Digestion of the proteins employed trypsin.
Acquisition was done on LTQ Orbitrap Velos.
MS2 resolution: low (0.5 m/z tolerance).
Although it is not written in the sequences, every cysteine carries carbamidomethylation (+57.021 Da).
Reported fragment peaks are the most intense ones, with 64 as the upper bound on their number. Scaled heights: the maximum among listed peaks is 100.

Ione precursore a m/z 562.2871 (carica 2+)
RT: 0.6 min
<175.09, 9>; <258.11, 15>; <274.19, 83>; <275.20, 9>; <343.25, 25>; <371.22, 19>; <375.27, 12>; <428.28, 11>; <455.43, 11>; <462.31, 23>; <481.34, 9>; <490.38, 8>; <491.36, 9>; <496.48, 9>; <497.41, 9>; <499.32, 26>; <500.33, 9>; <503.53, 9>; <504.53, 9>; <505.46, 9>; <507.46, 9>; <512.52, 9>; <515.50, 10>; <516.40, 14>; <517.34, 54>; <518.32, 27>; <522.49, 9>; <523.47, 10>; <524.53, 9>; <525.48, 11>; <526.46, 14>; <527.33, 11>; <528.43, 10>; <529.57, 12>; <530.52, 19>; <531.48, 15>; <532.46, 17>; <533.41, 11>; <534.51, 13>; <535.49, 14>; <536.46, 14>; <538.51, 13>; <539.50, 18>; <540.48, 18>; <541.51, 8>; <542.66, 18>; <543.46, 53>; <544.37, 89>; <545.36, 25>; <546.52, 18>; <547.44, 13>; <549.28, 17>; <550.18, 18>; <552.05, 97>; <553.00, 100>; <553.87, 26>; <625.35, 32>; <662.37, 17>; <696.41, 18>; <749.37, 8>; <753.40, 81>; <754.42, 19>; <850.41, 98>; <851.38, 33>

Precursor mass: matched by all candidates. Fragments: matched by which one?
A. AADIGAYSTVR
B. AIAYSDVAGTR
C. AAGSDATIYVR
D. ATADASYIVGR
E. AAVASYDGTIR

A, which is AADIGAYSTVR. The counts of b and y ions that match are 16 for A, 3 for B, 7 for C, 3 for D and 3 for E.

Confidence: near certain
Explained peaks: 175.09 = y1 | 274.19 = y2 | 375.27 = y3 | 462.31 = y4 | 625.35 = y5 | 696.41 = y6 | 753.40 = y7 | 491.36 = y9++ | 258.11 = b3 | 371.22 = b4 | 428.28 = b5 | 499.32 = b6 | 662.37 = b7 | 749.37 = b8 | 850.41 = b9 | 343.25 = a4 | 553.00 = precursor-H2O++ | 500.33 = b6 13C | 754.42 = y7 13C | 851.38 = b9 13C